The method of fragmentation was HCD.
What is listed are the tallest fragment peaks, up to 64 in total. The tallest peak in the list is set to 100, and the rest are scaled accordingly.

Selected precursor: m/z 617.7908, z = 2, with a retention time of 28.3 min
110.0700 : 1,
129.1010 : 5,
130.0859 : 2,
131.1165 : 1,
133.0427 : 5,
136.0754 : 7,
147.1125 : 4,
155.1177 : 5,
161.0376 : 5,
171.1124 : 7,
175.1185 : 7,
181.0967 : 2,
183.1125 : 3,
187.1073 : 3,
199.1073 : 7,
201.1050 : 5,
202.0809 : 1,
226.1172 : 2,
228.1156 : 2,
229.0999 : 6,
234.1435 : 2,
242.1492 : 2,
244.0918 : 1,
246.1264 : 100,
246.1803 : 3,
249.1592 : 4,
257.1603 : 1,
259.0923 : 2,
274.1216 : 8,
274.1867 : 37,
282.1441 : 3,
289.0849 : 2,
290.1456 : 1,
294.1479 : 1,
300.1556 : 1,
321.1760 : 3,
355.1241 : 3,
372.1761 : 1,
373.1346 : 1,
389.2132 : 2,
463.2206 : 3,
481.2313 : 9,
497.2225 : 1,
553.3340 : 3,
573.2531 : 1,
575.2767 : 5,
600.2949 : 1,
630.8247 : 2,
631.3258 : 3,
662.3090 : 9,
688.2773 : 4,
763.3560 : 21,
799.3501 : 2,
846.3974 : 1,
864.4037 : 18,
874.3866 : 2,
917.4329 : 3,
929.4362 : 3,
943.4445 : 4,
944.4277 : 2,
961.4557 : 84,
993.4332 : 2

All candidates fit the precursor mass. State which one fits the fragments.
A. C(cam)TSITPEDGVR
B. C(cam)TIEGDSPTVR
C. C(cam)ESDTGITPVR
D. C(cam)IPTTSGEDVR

C(cam)IPTTSGEDVR, choice D. Counting the matched b and y ions gives 3 for A, 2 for B, 2 for C and 10 for D.

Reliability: 0.99
Fragment matches: 246.1264 (a2) | 961.4557 (y9) | 274.1867 (y2) | 763.3560 (y7) | 864.4037 (y8) | 662.3090 (y6) | 481.2313 (y9²⁺) | 274.1216 (b2) | 171.1124 (PT-CO internal) | 199.1073 (PT internal) | 175.1185 (y1) | 133.0427 (a1) | 575.2767 (y5) | 943.4445 (y9-H2O) | 282.1441 (PTT-H2O internal) | 181.0967 (PT-H2O internal) | 944.4277 (y9-NH3) | 389.2132 (y3) | 300.1556 (PTT internal) | 573.2531 (PTTSGE internal) | 846.3974 (y8-H2O) | 257.1603 (y2-NH3)